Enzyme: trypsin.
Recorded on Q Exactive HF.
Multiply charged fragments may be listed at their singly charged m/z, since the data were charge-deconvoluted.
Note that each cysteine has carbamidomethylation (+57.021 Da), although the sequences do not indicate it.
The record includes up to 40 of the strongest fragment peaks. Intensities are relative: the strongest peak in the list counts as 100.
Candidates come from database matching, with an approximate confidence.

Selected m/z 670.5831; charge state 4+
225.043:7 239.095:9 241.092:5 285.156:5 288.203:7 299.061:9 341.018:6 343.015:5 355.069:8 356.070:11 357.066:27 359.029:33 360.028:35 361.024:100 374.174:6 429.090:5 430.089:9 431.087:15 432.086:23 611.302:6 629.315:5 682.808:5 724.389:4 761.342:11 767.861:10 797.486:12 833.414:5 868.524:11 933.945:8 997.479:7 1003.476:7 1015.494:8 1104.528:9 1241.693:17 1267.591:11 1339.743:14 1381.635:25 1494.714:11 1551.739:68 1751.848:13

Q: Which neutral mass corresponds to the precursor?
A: Evaluating 4 × (m/z − 1.00728) gives 2678.303 Da.

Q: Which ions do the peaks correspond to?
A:
m/z 285.16: internal-GIN
m/z 288.20: y2
m/z 611.30: b5-H2O
m/z 629.32: b5
m/z 682.81: y11-NH3²⁺
m/z 724.39: b6-H2O
m/z 761.34: y6
m/z 767.86: y13-NH3²⁺
m/z 933.95: y16²⁺
m/z 997.48: b9-H2O
m/z 1003.48: y8
m/z 1015.49: b9
m/z 1104.53: y9
m/z 1267.59: y10
m/z 1381.64: y11
m/z 1494.71: y12
m/z 1551.74: y13
m/z 1751.85: y15

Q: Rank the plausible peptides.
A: EKLEEIADSLGINYTNKNDDELR
Assignment confidence: 99%